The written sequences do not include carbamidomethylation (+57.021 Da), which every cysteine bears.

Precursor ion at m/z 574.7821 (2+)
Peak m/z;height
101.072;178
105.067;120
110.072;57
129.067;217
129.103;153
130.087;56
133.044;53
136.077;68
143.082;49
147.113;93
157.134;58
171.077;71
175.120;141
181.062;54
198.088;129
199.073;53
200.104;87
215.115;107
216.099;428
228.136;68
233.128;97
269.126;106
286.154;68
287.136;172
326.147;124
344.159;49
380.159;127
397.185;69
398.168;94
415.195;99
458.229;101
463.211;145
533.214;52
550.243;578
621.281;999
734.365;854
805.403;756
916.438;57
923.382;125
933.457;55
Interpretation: GASQALASCQR
Chance of being right: 99%
Mods: only the fixed ones
Molecular formula: C44H77N17O17S
Calculated monoisotopic mass: 1147.5404 Da
Mass error: +8.0 ppm
Intensity explained: 81%
Protein: Protein ERGIC-53 (LMAN1, P49257)
Protein positions: 182-192
Species: Homo sapiens
Order not fixed by the main ion series: G1-A2, C9-Q10
Ions assigned:
101.07  a2
129.07  b2
133.04  imm C(cam)
175.12  y1
198.09  b3-H2O
200.10  int. QA
216.10  b3
269.13  int. ASQ-H2O
286.15  y2-NH3
287.14  int. ASQ
326.15  b4-H2O
344.16  b4
397.19  b5-H2O
398.17  b5-NH3
415.20  b5
458.23  y8-H2O 2+
463.21  y3
533.21  y4-NH3
550.24  y4
621.28  y5
734.37  y6
805.40  y7
916.44  y8-NH3
933.46  y8

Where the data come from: The sample analysed here came from Homo sapiens. Experimental condition: method: Q Exactive, LC-MS/MS. Ion dissociation was performed by HCD.